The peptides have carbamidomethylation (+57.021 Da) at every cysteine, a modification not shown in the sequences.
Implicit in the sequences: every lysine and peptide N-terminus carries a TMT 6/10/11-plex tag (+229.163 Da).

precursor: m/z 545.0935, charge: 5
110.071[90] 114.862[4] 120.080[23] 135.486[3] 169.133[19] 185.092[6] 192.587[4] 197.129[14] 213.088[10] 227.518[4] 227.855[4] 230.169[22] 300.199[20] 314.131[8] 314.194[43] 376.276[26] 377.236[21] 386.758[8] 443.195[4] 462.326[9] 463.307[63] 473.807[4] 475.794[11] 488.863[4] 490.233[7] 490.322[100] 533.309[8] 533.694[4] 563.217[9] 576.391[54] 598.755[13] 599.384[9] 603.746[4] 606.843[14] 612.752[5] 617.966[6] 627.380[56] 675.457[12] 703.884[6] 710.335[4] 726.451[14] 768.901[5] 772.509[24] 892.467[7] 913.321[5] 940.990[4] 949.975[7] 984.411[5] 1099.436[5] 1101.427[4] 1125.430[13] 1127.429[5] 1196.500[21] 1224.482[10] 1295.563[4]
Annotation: 376.276 is y1, 463.307 is y2, 576.391 is y3, 675.457 is y4, 772.509 is y5, 386.758 is y5 2+, 533.309 is y8 2+, 606.843 is y9 2+, 703.884 is y11 2+, 892.467 is y14 2+, 949.975 is y15 2+, 377.236 is b1, 490.322 is b2, 627.380 is b3, 314.194 is b3 2+, 726.451 is b4, 462.326 is a2, 599.384 is a3, 169.133 is internal-VP-CO, 185.092 is internal-PD-CO, 197.129 is internal-VP, 213.088 is internal-PD, 110.071 is Imm-H, 120.080 is Imm-F, 230.169 is cleaved tag
ID: FLHVPDTFEGHFDGVPVISK + a sodium ion in place of a proton (+21.982 Da) (site open)
Confidence: 90%
Source protein: Inter-alpha-trypsin inhibitor heavy chain H2 (ITIH2, P19823) | Protein positions: 223-242 | Species: Homo sapiens | Neutral mass: 2720.431 Da

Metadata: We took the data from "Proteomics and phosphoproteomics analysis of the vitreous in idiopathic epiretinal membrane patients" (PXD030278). Sample species: Homo sapiens. Sample conditions: material: vitreous humor. The proteins had been digested by trypsin. Data were collected with HCD fragmentation on Orbitrap Exploris 480.